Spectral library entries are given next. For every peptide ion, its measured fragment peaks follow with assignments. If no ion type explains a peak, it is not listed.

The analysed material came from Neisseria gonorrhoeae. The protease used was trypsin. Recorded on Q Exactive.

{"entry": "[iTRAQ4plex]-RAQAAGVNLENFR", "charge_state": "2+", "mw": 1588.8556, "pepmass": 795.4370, "mz": [120.081, 175.119, 419.204, 436.230, 483.281, 554.319, 625.352, 682.380, 699.402, 770.474, 798.469, 895.490, 912.512, 948.488, 997.605, 1019.533, 1025.604, 1090.568, 1126.642, 1154.645, 1218.622, 1268.677, 1289.666, 1589.862], "intensity": [1, 3, 1, 3, 3, 2, 2, 2, 3, 2, 3, 1, 9, 2, 2, 2, 2, 4, 3, 4, 2, 4, 8, 100], "label": ["imm(F)", "y1", "y3-NH3", "y3", "b3-NH3", "b4-NH3", "b5-NH3", "b6-NH3", "b6", "a7", "b7", "b8-NH3", "b8", "y8", "a9", "y9", "b9", "y10", "a10", "b10", "y11", "b11", "y12", "p"]}
Confidence: 99%

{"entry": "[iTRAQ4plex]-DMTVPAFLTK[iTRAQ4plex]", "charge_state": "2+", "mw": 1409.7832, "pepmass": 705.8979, "mz": [120.081, 145.109, 169.097, 260.136, 291.215, 316.166, 363.182, 391.176, 392.262, 464.229, 474.214, 492.225, 505.347, 563.299, 573.281, 591.293, 652.415, 723.453, 802.498, 820.505, 919.575], "intensity": [6, 14, 12, 30, 52, 17, 5, 16, 40, 8, 69, 31, 20, 8, 15, 15, 19, 7, 5, 100, 7], "label": ["imm(F)", "cleaved tag", "PA internal", "b1", "y1", "PAF internal", "a2", "b2", "y2", "a3", "b3-H2O", "b3", "y3", "a4", "b4-H2O", "b4", "y4", "y5", "y6-H2O", "y6", "y7"]}
Confidence: 99%